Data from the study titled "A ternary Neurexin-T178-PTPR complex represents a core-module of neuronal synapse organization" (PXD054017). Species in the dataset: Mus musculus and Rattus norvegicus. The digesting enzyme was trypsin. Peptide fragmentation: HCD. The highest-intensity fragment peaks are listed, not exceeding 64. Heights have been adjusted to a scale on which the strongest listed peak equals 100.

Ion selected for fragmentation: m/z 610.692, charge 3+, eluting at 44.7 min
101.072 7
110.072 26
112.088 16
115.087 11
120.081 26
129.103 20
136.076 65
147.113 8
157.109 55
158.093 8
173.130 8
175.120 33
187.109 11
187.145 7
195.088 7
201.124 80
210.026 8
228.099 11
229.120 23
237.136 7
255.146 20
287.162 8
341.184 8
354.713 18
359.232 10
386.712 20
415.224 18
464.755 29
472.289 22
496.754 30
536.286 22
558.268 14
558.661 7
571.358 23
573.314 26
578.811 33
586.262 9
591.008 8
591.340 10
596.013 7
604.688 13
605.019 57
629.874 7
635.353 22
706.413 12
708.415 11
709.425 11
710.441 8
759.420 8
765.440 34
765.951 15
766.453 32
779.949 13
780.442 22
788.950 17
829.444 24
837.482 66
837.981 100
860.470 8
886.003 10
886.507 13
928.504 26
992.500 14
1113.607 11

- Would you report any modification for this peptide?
  No reportable modification.

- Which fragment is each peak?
  175.12 y1, 573.31 y5, 287.16 y5^2+, 759.42 y7, 860.47 y8, 1113.61 y11, 635.35 y12^2+, 788.95 y15^2+, 837.48 y16^2+, 558.66 y16^3+, 359.23 b6^2+, 706.41 b14^2+, 779.95 b15^2+, 157.11 y1-H2O, 158.09 y1-NH3, 255.15 y2-NH3, 780.44 y15-NH3^2+, 237.14 b2-NH3, 604.69 precursor-H2O^3+, 605.02 precursor-NH3^3+, 341.18 int. SVPG, 112.09 R-NH3 immonium, 120.08 F immonium, 837.98 y16^2+ iso1

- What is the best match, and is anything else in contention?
  RPPPLRPGVTSVPGFPR (99%)